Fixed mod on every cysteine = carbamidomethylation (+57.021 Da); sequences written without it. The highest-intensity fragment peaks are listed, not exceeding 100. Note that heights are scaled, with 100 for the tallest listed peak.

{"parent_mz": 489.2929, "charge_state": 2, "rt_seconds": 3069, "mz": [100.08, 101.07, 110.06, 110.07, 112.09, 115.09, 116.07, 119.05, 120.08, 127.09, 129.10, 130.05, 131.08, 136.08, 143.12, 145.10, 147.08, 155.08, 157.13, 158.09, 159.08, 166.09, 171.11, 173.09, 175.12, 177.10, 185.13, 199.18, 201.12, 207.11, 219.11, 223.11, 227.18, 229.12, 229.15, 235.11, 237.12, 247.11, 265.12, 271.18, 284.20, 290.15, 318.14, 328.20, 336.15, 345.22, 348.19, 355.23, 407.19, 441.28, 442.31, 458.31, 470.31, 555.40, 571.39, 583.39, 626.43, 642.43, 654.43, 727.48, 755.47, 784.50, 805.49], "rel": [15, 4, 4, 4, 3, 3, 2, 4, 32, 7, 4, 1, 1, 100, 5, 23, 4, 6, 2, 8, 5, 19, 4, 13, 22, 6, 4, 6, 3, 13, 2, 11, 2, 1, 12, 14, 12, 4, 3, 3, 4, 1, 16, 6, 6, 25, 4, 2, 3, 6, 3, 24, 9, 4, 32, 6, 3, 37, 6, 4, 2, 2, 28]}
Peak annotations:
y1 +R 175.12
y3 +GL 345.22
y4 +L 458.31
y5 +L 571.39
y6 +A 642.43
y7 +Y 805.49
b2 +AT 173.09
b3 +Y 336.15
b4 +A 407.19
y1-NH3 158.09
y2-NH3 271.18
y3-NH3 328.20
y4-NH3 441.28
b2-H2O 155.08
b3-H2O 318.14
a2 145.10
internal LG-CO 143.12
internal AL-CO 157.13
internal LG 171.11
internal AL 185.13
internal LL-CO 199.18
internal YA-CO 207.11
internal LL 227.18
internal YA 235.11
internal TY-CO 237.12
internal TY-H2O 247.11
internal TY 265.12
internal LLG 284.20
internal YAL 348.19
internal ALLG 355.23
immonium R-NH3 112.09
immonium Y 136.08
Proposed peptide: ATYALLGLR [high, 99%]
Modifications: none
Chemical formula: C45H76N12O12
Calculated mass: 976.5706 Da
Explained intensity: 71%
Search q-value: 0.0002
From protein: Ribosome-binding ATPase YchF (ychF, Q31QT3)
Species: Synechococcus elongatus
Observed mass: 976.571 Da
Order not fixed by the main ion series: A1-T2, G7-L8

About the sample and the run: The sample analysed here came from Synechococcus elongatus PCC 7942 = FACHB-805. The sample: strain: PCC 7942; material: isolated thylakoid membranes; genotype: wild type; medium: BG11; treatment: growth light (40 µmol photons m-2 s-1); time: 14 days. The protein sample was treated with trypsin for digestion. The instrument in this experiment was Q Exactive.